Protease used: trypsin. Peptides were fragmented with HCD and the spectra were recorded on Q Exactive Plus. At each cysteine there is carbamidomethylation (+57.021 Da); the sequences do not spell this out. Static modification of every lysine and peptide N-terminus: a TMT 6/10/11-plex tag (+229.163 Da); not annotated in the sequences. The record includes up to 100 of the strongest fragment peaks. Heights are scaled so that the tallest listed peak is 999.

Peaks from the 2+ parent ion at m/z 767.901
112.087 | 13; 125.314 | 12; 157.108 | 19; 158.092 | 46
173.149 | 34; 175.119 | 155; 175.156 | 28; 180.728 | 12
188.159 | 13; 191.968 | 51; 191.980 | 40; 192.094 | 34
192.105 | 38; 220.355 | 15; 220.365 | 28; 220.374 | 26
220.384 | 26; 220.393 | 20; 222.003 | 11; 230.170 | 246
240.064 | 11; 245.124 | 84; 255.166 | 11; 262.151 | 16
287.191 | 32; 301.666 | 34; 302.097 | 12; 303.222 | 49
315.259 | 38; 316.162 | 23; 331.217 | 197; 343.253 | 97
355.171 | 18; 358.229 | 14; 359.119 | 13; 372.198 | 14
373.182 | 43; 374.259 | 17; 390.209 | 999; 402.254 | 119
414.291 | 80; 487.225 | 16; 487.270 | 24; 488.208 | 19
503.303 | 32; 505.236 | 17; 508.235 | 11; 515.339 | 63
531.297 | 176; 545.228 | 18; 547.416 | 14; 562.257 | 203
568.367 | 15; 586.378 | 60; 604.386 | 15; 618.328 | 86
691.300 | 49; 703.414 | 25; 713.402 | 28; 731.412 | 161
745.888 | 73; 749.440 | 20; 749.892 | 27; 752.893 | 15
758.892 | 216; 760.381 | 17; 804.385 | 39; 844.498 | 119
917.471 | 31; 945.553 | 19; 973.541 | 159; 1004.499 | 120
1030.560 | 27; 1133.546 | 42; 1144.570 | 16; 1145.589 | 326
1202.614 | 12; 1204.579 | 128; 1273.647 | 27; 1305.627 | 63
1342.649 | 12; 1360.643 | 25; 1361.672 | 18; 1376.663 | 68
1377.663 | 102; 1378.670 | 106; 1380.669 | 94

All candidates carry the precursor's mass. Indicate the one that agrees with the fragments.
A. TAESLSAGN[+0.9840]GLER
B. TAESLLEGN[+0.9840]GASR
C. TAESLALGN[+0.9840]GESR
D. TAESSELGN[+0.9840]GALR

B fits best.

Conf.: 0.99
Fragment matches: 175.119 -> y1 | 262.151 -> y2 | 390.209 -> y4 | 505.236 -> y5 | 562.257 -> y6 | 691.300 -> y7 | 804.385 -> y8 | 917.471 -> y9 | 1004.499 -> y10 | 1133.546 -> y11 | 1204.579 -> y12 | 331.217 -> b1 | 402.254 -> b2 | 531.297 -> b3 | 618.328 -> b4 | 731.412 -> b5 | 844.498 -> b6 | 973.541 -> b7 | 1030.560 -> b8 | 1145.589 -> b9 | 1202.614 -> b10 | 1273.647 -> b11 | 157.108 -> y1-H2O | 158.092 -> y1-NH3 | 245.124 -> y2-NH3 | 316.162 -> y3-NH3 | 372.198 -> y4-H2O | 373.182 -> y4-NH3 | 487.225 -> y5-H2O | 488.208 -> y5-NH3 | 545.228 -> y6-NH3 | 713.402 -> b5-H2O | 303.222 -> a1 | 374.259 -> a2 | 503.303 -> a3 | 703.414 -> a5 | 758.892 -> prec-H2O++ | 302.097 -> EGN[+0.9840] internal | 359.119 -> EGN[+0.9840]G internal | 112.087 -> imm(R-NH3) | 230.170 -> tag ion